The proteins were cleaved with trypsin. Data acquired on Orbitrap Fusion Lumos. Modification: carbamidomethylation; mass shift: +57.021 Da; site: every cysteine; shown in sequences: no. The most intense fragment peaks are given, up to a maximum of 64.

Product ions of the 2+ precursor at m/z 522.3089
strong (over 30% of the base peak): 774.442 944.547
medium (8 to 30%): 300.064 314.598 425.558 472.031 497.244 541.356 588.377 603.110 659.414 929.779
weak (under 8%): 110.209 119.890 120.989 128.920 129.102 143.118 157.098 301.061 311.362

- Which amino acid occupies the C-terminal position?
  The residue is lysine (K).

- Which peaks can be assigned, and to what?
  {"y6": 588.38, "y7 +A": 659.41, "y8 +D": 774.44, "y10 +GI": 944.55, "b2 +VG": 157.10, "a2": 129.10}

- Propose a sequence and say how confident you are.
  VGIDAGGTLIK
Conf.: 0.99

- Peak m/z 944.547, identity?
  It is y10 at m/z 944.547: the last 10 residues (GIDAGGTLIK), charge 1+.